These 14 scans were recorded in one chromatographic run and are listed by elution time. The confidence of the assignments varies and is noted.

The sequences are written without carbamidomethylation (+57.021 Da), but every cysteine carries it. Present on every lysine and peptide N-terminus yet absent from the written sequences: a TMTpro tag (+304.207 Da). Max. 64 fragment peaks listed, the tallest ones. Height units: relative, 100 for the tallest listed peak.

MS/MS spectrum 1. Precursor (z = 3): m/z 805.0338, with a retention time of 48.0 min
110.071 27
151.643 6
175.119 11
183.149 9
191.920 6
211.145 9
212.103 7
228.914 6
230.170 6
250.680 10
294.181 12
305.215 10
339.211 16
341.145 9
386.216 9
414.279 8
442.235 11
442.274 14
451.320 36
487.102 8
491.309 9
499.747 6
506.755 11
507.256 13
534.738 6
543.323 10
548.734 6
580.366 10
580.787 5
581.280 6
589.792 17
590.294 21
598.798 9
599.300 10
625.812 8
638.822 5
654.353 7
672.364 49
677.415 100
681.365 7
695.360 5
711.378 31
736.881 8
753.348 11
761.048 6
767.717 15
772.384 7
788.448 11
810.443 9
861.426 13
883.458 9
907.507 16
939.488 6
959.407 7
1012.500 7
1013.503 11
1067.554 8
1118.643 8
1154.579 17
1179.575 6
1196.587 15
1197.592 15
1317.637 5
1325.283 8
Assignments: y1 +R 175.119, y3 +PN 386.216, y6 +PVE 711.378, y7 +V 810.443, y8 +E 939.488, y9 +Q 1067.554, y10 +S 1154.579, y11 +Y 1317.637, b6 959.407, b7²⁺ +H 548.734, b6-H3PO4 861.426, b7-H3PO4²⁺ 499.747, b8-H3PO4²⁺ 581.280, b11-H3PO4²⁺ 753.348, precursor-H3PO4³⁺ 772.384, int(EPN) 341.145, Imm-H 110.071, cleaved tag 305.215
First choice: SS[Phospho]PSTDHYSQEVPVEPNR
Confidence: 0.65
Close rivals: S[Phospho]SPSTDHYSQEVPVEPNR, probability 0.20; SSPS[Phospho]TDHYSQEVPVEPNR, probability 0.05
The peaks do not settle the modification site.
Source protein: Protein Shroom2 (Shroom2, A2ALU4); Species: Mus musculus

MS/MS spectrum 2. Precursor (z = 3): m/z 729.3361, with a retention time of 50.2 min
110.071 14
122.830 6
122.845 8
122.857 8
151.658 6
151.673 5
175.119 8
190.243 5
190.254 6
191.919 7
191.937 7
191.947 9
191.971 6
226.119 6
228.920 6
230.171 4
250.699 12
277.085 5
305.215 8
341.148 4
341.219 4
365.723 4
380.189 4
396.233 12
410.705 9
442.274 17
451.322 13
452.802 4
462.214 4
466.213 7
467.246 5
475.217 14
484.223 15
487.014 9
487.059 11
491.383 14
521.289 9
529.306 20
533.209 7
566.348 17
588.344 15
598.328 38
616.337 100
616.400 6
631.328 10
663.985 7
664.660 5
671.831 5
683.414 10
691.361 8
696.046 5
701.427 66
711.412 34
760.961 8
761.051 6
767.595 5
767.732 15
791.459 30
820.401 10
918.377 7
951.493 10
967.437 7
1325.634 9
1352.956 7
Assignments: y1 +K 451.322, y2 +D 566.348, y4 +PQ 791.459, y4²⁺ 396.233, y5 +C 951.493, b2 +SE 521.289, b5 +S[Phospho]TE 918.377, y5-H2O²⁺ 467.246, b4-H3PO4 691.361, b5-H3PO4 820.401, b6-H3PO4 967.437, cleaved tag 305.215
First choice: SES[Phospho]TEM[Oxidation]VACPQDK
Confidence: 0.70
Close rivals: SEST[Phospho]EM[Oxidation]VACPQDK, probability 0.30
The peaks do not settle the modification site.
Source protein: Transcription factor HIVEP2 (Hivep2, Q3UHF7); Species: Mus musculus

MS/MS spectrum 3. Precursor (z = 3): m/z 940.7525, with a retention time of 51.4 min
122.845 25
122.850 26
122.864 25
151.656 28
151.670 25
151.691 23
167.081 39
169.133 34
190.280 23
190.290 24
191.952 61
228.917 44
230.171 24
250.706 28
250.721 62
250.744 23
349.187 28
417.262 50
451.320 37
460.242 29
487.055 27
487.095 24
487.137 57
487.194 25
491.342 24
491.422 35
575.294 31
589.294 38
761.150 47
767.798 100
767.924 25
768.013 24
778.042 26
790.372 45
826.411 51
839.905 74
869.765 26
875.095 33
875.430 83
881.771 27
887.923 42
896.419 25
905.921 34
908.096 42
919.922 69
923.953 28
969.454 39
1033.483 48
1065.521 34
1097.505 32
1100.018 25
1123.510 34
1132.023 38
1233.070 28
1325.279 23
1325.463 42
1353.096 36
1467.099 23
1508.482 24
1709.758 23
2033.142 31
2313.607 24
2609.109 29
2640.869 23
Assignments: y5 460.242, b8²⁺ 589.294, b12²⁺ 790.372, b13²⁺ +V 839.905, b14²⁺ +C 919.922, b15²⁺ +V 969.454, b16²⁺ +Q 1033.483, b17²⁺ +Q 1097.505, b18-H3PO4²⁺ 1132.023, precursor-H3PO4³⁺ 908.096
First choice: QGADREESPM[Oxidation]TGVCVQQS[Phospho]PVASS
Confidence: 0.90
Theoretical neutral mass: 2819.2428 Da; Bond coverage: 8 of 22; Source protein: Dual specificity tyrosine-phosphorylation-regulated kinase 1A (Dyrk1a, Q61214); Species: Mus musculus

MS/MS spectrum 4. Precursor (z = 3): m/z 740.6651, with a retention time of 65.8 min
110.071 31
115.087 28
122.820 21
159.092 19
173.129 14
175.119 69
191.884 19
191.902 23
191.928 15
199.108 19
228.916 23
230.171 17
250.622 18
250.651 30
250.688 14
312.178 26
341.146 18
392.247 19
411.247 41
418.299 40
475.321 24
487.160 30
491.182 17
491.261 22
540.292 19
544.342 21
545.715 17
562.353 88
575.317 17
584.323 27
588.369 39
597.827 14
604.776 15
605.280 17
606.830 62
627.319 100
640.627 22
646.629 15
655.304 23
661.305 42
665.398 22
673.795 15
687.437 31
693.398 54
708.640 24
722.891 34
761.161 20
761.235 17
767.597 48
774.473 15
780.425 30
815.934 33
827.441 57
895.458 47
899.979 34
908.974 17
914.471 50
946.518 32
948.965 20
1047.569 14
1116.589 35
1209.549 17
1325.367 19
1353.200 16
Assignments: y1 +R 175.119, y2 +H 312.178, y3 +V 411.247, y4 +E 540.292, y5 +S 627.319, y7 +SL 827.441, y8 +S 914.471, b1 +I 418.299, b2 +G 475.321, b3 +S 562.353, b4 +M 693.398, b5 +S 780.425, b6 +D 895.458, b3-H2O 544.342, a4 665.398, Imm-H 110.071
First choice: IGSMSDES[Phospho]DSSLSEVHR
Confidence: 0.98
Theoretical neutral mass: 2218.9738 Da; Bond coverage: 13 of 16; Source protein: Isoform 2 of Kinesin-like protein KIF21A (Kif21a, Q9QXL2-2); Species: Mus musculus

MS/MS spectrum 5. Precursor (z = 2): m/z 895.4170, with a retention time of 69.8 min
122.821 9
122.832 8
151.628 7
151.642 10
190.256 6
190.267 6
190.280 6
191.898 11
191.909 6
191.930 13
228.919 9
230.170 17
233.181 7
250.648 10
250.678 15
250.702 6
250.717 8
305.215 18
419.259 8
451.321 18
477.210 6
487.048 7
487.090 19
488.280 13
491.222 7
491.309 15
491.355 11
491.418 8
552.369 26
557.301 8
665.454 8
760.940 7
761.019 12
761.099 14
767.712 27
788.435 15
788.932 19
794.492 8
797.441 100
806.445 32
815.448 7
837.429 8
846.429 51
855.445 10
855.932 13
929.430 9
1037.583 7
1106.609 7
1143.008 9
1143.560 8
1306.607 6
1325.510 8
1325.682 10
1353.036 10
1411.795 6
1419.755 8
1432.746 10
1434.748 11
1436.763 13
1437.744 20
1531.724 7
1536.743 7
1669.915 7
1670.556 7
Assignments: y1 +K 451.321, y2 +T 552.369, y3 +L 665.454, y4 +E 794.492, y6 +NE 1037.583, b1 +N 419.259, y7-H3PO4 1106.609, b2-H3PO4 488.280, precursor-H3PO4²⁺ 846.429, cleaved tag 305.215
First choice: NS[Phospho]S[Phospho]NEELTK
Confidence: 0.99
Theoretical neutral mass: 1788.8193 Da; Bond coverage: 6 of 8; Source protein: F-BAR domain only protein 2 (Fcho2, Q3UQN2); Species: Mus musculus

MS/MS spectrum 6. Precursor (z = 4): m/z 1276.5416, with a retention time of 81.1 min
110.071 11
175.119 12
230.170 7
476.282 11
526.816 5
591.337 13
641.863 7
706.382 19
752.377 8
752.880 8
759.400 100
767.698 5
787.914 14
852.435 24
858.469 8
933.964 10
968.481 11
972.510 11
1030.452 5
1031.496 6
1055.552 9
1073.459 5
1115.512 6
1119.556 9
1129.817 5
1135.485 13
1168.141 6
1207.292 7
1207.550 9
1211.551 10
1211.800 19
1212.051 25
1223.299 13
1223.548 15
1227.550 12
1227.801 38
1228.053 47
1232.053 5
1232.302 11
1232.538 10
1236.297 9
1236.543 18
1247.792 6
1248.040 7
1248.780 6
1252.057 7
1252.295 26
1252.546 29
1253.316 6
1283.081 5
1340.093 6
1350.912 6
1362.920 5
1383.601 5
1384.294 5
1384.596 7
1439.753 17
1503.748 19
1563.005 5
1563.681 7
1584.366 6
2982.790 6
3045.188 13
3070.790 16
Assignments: y1 +R 175.119, y4 +STL 476.282, y7 +PGE 759.400, y8 +V 858.469, y9 +N 972.510, y10 +M[Oxidation] 1119.556, y14 1503.748, y14²⁺ 752.377, b4²⁺ 526.816, b5²⁺ +E 591.337, b6²⁺ +T 641.863, b7²⁺ +E 706.382, b8²⁺ +Y 787.914, b9²⁺ +E 852.435, b10²⁺ +Y 933.964, y10-CH4SO 1055.552, y14-CH4SO 1439.753, b11-H3PO4²⁺ 968.481, Imm-H 110.071, y14²⁺ iso1 752.880
First choice: GEKEETEYEYS[Phospho]GSEEEDDS[Phospho]HGEEGEPSSIM[Oxidation]NVPGESTLR
Confidence: 0.40
Close rivals: GEKEETEYEYS[Phospho]GS[Phospho]EEEDDSHGEEGEPSSIM[Oxidation]NVPGESTLR, probability 0.30; GEKEETEYEYSGS[Phospho]EEEDDS[Phospho]HGEEGEPSSIM[Oxidation]NVPGESTLR, probability 0.15
The peaks do not settle the modification site.
Source protein: Misshapen-like kinase 1 (Mink1, Q9JM52); Species: Mus musculus

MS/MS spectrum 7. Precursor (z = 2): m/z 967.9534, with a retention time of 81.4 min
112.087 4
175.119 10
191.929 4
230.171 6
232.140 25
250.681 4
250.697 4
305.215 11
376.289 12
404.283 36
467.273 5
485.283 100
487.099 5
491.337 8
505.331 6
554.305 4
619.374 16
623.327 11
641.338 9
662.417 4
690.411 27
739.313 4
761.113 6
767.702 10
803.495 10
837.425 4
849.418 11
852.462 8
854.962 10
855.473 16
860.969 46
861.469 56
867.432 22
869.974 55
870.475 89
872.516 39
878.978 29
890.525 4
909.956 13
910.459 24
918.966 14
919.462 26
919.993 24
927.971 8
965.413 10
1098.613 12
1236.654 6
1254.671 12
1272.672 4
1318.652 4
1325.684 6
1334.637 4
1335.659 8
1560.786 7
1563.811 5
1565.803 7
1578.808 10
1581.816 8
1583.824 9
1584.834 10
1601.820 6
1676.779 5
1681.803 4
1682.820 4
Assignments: y1 +R 175.119, y2 +G 232.140, y5 +PGV 485.283, y7 +SS[Phospho] 739.313, y9 +PE 965.413, b1 +V 404.283, b2 +T 505.331, b3 +N 619.374, b4 +A 690.411, b5 +I 803.495, y6-H3PO4 554.305, y7-H3PO4 641.338, y9-H3PO4 867.432, b6-H3PO4 872.516, b8-H3PO4 1098.613, a1 376.289, a4 662.417, precursor-H3PO4²⁺ 918.966, Imm-R-NH3 112.087, cleaved tag 305.215, precursor-H3PO4²⁺ iso1 919.462
First choice: VTNAIS[Phospho]PESS[Phospho]PGVGR
Confidence: 0.98
Theoretical neutral mass: 1933.8872 Da; Bond coverage: 10 of 14; Source protein: Pericentriolar material 1 protein (Pcm1, Q9R0L6); Species: Mus musculus

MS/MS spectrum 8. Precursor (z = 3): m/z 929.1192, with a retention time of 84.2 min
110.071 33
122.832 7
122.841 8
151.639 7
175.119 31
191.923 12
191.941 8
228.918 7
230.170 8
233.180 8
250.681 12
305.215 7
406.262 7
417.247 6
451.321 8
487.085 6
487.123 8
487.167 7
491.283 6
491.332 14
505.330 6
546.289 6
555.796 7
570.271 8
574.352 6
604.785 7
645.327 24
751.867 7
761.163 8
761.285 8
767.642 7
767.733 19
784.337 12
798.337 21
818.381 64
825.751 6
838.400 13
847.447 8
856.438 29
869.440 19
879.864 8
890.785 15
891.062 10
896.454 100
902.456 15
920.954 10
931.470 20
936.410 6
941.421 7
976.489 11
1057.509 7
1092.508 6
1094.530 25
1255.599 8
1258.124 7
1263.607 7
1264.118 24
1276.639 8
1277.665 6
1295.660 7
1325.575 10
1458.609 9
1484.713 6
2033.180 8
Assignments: y1 +R 175.119, y3 +LE 417.247, y4 +E 546.289, y7 +PPE 869.440, y10²⁺ +TYR 645.327, y14²⁺ 856.438, y15²⁺ +E 920.954, y18²⁺ +GSE 1057.509, b1 +T 406.262, b2 +V 505.330, y12-NH3 1484.713, b3-H3PO4 574.352, b6-H3PO4 847.447, b7-H3PO4 976.489, precursor-H3PO4³⁺ 896.454, cleaved tag 305.215
First choice: TVS[Phospho]GSEEPLPDTYRPPEELER
Confidence: 0.95
Theoretical neutral mass: 2784.3180 Da; Bond coverage: 10 of 20; Source protein: Opalin (Opalin, Q7M750); Species: Mus musculus

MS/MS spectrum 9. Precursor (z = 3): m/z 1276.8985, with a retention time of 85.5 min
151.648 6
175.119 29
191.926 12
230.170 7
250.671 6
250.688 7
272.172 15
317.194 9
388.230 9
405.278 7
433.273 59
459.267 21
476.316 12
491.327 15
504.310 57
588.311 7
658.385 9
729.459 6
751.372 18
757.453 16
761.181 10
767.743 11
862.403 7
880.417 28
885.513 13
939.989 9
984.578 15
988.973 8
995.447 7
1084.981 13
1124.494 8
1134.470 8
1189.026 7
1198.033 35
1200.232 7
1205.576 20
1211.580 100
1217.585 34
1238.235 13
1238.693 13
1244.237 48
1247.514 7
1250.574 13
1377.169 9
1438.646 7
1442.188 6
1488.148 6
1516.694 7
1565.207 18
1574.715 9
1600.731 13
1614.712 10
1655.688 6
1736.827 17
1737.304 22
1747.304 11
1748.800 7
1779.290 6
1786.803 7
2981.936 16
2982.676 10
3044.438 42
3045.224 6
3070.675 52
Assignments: y1 +R 175.119, y3 +AA 317.194, y4 +A 388.230, y5 +A 459.267, y6 +E 588.311, y7 +Y 751.372, y8 +E 880.417, y9 +D 995.447, y10 +E 1124.494, b1 +Q 433.273, b2 +A 504.310, b4 +PG 658.385, b5 +V 757.453, b7 +GA 885.513, b8 +V 984.578, b17²⁺ 988.973, y8-H2O 862.403, y16-H3PO4 1655.688, y20-H3PO4²⁺ 1084.981, y22-H3PO4²⁺ 1198.033, b12-H3PO4 1238.693, b17-H3PO4²⁺ 939.989, a1 405.278, a2 476.316, a5 729.459, precursor-H3PO4³⁺ 1244.237
First choice: QAPGVGAVGGAS[Phospho]PEREEVGAGYNS[Phospho]EDEYEAAAAR
Confidence: 0.99
Theoretical neutral mass: 3827.6638 Da; Bond coverage: 16 of 33; Source protein: OTU domain-containing protein 5 (Otud5, Q3U2S4); Species: Mus musculus

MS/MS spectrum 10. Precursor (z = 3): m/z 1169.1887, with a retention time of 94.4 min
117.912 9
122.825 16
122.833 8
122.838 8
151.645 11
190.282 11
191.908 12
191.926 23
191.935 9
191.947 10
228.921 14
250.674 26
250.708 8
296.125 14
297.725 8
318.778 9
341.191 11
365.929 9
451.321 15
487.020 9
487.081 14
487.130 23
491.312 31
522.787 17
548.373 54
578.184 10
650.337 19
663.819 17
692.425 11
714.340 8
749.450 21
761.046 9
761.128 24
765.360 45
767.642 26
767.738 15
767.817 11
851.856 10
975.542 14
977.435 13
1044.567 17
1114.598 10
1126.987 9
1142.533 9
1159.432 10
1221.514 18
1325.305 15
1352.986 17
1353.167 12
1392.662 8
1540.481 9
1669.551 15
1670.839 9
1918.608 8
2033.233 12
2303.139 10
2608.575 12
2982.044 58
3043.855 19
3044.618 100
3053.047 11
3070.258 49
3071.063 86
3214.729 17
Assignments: y1 +K 451.321, y2 +P 548.373, y4 +GS 692.425, y5 +G 749.450, y7 +PE 975.542, y8 +S[Phospho] 1142.533, y10²⁺ +PS 663.819, y11²⁺ +T 714.340, b3 +DTE 650.337, b4 +D 765.360, b6 +PD 977.435, b8 +DE 1221.514, y8-H3PO4 1044.567, y8-H3PO4²⁺ 522.787, int(PSS[Phospho]PE) 578.184
First choice: DTEDPDDEGEGEDGLSITPSS[Phospho]PEGGSPK
Confidence: 0.90
Theoretical neutral mass: 3504.5438 Da; Bond coverage: 12 of 27; Source protein: Protein phosphatase 1 regulatory subunit 3F (Ppp1r3f, Q9JIG4); Species: Mus musculus

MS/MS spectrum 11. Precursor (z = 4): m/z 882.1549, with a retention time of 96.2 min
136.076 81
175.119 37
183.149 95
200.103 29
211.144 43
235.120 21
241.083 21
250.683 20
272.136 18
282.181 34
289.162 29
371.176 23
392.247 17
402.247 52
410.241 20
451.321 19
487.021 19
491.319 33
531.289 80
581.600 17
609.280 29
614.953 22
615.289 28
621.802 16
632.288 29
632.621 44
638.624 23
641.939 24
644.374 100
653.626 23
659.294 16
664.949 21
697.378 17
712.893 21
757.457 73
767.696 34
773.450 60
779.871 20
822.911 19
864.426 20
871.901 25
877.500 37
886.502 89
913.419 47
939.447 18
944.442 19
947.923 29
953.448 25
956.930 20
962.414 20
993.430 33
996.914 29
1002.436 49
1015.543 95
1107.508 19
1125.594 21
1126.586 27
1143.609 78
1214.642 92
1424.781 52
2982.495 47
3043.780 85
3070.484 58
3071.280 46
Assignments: y1 +R 175.119, y2 +N 289.162, y3 +I 402.247, y4 +E 531.289, y5 +L 644.374, y6 +I 757.457, y7 +E 886.502, y8 +E 1015.543, y9 +Q 1143.609, y10 +A 1214.642, y12 +PL 1424.781, y12²⁺ 712.893, b1 +S 392.247, b2 +V 491.319, b8²⁺ 621.802, b11²⁺ +STQ 779.871, y2-NH3 272.136, y9-H2O 1125.594, y9-NH3 1126.586, b5-H3PO4 773.450, b13-H3PO4²⁺ 871.901, b14-H2O²⁺ 962.414, b15-H3PO4²⁺ 1002.436, b17-H3PO4²⁺ 1107.508, int(PL-CO) 183.149, int(AQ) 200.103, int(PL) 211.144, int(PH) 235.120, int(PLA) 282.181, int(CPL) 371.176, int(PLAQ) 410.241
First choice: SVVNS[Phospho]PHHSTQS[Phospho]DTCPLAQEEILEINR
Confidence: 0.75
Close rivals: SVVNS[Phospho]PHHS[Phospho]TQSDTCPLAQEEILEINR, probability 0.10; SVVNS[Phospho]PHHSTQSDT[Phospho]CPLAQEEILEINR, probability 0.10; SVVNS[Phospho]PHHST[Phospho]QSDTCPLAQEEILEINR, probability 0.05
The peaks do not settle the modification site.
Source protein: Voltage-gated potassium channel KCNC1 (Kcnc1, P15388); Species: Mus musculus

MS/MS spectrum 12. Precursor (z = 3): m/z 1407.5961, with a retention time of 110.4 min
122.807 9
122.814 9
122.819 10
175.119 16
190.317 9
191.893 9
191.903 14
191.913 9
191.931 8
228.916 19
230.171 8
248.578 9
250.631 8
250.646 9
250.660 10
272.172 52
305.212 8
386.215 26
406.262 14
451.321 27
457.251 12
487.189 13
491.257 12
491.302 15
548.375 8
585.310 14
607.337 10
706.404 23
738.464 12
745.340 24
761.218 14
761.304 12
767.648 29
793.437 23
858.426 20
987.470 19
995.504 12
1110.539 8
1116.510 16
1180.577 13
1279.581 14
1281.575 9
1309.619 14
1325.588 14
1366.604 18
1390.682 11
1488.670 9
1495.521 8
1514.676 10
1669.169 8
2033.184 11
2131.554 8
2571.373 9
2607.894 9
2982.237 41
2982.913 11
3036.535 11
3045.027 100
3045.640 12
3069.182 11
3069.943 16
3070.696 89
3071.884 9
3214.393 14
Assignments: y1 +R 175.119, y2 +P 272.172, y3 +N 386.215, y4 +A 457.251, y5 +Q 585.310, y6 +C 745.340, y7 +L 858.426, y8 +E 987.470, y9 +E 1116.510, y10 +Y 1279.581, y11 +S 1366.604, b1 +T 406.262, b3 +SN 607.337, b4 +V 706.404, b5 +S 793.437, b7 +SD 995.504, b10 +GGA 1180.577, b11 +E 1309.619, cleaved tag 305.212
First choice: TSNVSSDGGAESS[Phospho]ALVDDNGSEEDFSYEELCQANPR
Confidence: 0.40
Close rivals: TSNVSSDGGAESSALVDDNGS[Phospho]EEDFSYEELCQANPR, probability 0.30; TSNVSSDGGAES[Phospho]SALVDDNGSEEDFSYEELCQANPR, probability 0.25
The peaks do not settle the modification site.
Source protein: Spermatogenesis-associated protein 13 (Spata13, Q5DU57); Species: Mus musculus

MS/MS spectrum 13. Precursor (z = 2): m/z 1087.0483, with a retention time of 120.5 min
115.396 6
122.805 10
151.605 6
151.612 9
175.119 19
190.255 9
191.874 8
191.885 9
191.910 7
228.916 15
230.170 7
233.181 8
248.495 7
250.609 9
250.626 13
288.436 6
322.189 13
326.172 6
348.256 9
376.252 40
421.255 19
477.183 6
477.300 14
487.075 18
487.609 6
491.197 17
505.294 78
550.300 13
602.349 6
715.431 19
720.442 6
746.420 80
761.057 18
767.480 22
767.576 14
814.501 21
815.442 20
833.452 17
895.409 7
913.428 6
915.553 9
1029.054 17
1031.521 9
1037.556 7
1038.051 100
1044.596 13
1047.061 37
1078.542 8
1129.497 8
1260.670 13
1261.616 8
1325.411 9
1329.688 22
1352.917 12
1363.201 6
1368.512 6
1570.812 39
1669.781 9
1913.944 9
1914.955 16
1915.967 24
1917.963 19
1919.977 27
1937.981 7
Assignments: y1 +R 175.119, y2 +F 322.189, y3 +V 421.255, y4 +E 550.300, y6 +PV 746.420, y7 +S[Phospho] 913.428, y9 +TD 1129.497, b1 +A 376.252, b2 +E 505.294, b3 +P 602.349, b4 +L 715.431, b5 +V 814.501, b6 +T 915.553, b7 +E 1044.596, b9 +TD 1260.670, y7-H3PO4 815.442, y7-H2O 895.409, y9-H3PO4 1031.521, y11-H3PO4 1261.616, y14-H3PO4 1570.812, b10-H3PO4 1329.688, a1 348.256, a2 477.300, precursor-H3PO4²⁺ 1038.051, precursor-NH3²⁺ 1078.542, int(PVE) 326.172
First choice: AEPLVTETDS[Phospho]PVEVFR
Confidence: 0.99
Theoretical neutral mass: 2172.0676 Da; Bond coverage: 13 of 15; Source protein: Neurensin-2 (Nrsn2, Q5HZK2); Species: Mus musculus

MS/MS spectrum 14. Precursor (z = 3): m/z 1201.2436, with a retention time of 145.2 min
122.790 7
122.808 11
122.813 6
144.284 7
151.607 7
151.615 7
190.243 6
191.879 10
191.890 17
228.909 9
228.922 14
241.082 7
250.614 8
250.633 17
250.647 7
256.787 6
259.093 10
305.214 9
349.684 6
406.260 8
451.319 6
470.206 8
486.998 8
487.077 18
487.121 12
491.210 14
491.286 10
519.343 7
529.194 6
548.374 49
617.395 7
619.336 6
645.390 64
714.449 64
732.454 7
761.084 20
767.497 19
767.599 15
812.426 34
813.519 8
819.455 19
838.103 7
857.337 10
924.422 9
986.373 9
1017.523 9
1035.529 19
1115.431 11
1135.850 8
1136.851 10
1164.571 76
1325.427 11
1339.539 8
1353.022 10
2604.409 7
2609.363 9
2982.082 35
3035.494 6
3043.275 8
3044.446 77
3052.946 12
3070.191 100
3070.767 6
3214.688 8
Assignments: y1 +K 451.319, y2 +P 548.374, y4 +PS[Phospho] 812.426, b3 +ADQ 619.336, b5 +SI 819.455, b7 +SE 1035.529, b8 +E 1164.571, y3-H3PO4 617.395, y4-H3PO4 714.449, y5-H3PO4 813.519, b7-H2O 1017.523, int(EPGW) 470.206, cleaved tag 305.214
First choice: ADQSISEEPGWEEEEEELEGIVPS[Phospho]PK
Confidence: 0.90
Theoretical neutral mass: 3600.6893 Da; Bond coverage: 7 of 25; Source protein: BSD domain-containing protein 1 (Bsdc1, Q80Y55); Species: Mus musculus

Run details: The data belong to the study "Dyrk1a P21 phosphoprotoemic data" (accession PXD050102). The material is from Mus musculus. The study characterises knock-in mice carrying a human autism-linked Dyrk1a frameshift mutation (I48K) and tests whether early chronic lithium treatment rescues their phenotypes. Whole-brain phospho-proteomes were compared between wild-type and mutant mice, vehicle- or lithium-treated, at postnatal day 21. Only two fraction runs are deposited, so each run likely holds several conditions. Sample details: material: whole brain; time: postnatal day 21; extract: phosphopeptide immunoaffinity enrichment. Enzyme: trypsin. Note that the data were acquired on Orbitrap Fusion with HCD fragmentation.